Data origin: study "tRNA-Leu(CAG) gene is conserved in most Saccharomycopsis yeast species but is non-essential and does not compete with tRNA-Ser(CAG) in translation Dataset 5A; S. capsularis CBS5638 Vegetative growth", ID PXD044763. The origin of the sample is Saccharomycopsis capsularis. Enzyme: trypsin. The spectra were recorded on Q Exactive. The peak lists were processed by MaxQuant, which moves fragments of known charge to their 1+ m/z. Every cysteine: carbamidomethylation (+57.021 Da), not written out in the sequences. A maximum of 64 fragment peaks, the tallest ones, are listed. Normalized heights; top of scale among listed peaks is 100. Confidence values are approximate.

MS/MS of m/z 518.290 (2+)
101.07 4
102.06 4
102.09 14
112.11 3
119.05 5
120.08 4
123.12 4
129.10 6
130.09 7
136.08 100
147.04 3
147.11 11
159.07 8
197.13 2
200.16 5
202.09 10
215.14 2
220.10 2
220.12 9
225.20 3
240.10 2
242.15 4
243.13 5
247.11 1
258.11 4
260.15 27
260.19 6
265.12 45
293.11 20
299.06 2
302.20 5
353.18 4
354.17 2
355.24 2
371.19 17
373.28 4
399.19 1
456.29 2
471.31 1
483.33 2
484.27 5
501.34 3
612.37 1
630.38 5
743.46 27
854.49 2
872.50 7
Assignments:
mz,ion
147.11,y1
260.19,y2
373.28,y3
501.34,y4
630.38,y5
743.46,y6
872.50,y7
293.11,b2
129.10,y1-18
130.09,y1-17
483.33,y4-18
612.37,y5-18
854.49,y7-18
265.12,a2
215.14,int EL-28
240.10,int EQ-18
242.15,int QL
243.13,int EL
258.11,int EQ
353.18,int LEQ-18
355.24,int QLL
371.19,int LEQ
101.07,imm(Q)
102.06,imm(E)
136.08,imm(Y)
Leading candidate: YELEQLLK
Confidence: almost certain
Elemental formula: C48H78N10O15; Explained intensity: 71%; Backbone bonds with an ion: 7 of 7; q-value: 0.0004; Residues the ladder does not order: none